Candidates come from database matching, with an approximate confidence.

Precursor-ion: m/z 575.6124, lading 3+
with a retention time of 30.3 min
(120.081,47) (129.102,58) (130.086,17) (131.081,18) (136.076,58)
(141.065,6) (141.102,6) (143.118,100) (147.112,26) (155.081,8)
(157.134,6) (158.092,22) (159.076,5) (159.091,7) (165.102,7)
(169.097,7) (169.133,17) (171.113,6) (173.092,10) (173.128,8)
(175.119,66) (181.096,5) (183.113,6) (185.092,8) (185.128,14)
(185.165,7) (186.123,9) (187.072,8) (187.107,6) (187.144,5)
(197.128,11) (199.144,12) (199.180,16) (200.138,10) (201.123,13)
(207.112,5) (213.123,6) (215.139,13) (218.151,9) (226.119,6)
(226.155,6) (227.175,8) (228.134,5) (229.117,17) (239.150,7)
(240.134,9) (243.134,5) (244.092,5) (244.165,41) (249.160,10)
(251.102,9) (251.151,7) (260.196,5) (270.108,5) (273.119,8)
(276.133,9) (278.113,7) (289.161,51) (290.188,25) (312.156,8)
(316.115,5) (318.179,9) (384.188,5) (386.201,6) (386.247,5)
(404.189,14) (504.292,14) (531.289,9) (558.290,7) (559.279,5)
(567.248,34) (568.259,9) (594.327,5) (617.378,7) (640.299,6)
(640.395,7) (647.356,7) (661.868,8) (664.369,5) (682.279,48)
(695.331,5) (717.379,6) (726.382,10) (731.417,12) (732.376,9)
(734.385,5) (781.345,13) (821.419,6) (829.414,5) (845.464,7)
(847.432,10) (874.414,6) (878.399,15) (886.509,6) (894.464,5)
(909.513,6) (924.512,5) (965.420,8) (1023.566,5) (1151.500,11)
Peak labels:
| m/z | ion |
|---|---|
| 175.119 | y1 |
| 289.161 | y3 |
| 404.189 | y4 |
| 567.248 | y5 |
| 682.279 | y6 |
| 781.345 | y7 |
| 878.399 | y8 |
| 965.420 | y9 |
| 1151.500 | y11 |
| 640.299 | y12^2 |
| 171.113 | b1 |
| 318.179 | b2 |
| 847.432 | b7 |
| 158.092 | y1-17 |
| 695.331 | y13-18^2 |
| 829.414 | b7-18 |
| 143.118 | a1 |
| 290.188 | a2 |
| 159.076 | int GE-28 |
| 169.133 | int PV-28 |
| 185.092 | int SP |
| 186.123 | int KG |
| 187.072 | int GE |
| 197.128 | int PV |
| 276.133 | int FQ |
| 312.156 | int PVD |
| 120.081 | imm F |
| 136.076 | imm Y |
Possible peptides:
* (cam)-IFQKGESPVDYDGGR 90%
Modifications: carbamidomethylation on the N-terminus
Molecular formula: C75H113N21O26
Mass error: -0.7 ppm
Intensity explained: 49%
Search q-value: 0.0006
Protein match: Protein disulfide-isomerase A6 (PDIA6, Q15084)
Location: 242-256
Stretches of unproven order: G5-E6

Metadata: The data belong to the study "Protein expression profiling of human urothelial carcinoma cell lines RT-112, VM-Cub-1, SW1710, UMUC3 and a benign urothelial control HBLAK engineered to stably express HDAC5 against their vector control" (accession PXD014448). This one is from Homo sapiens. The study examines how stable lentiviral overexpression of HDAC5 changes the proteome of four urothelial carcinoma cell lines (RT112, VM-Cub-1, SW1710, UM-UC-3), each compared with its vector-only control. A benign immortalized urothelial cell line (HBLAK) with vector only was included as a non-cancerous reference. Conditions of this sample: strain: HBLAK; material: cultured cells; genotype: empty vector control; health: benign urothelial; medium: CnT-Prime epithelial culture medium. The digesting enzyme was trypsin. How were the spectra acquired? On Q Exactive, using HCD.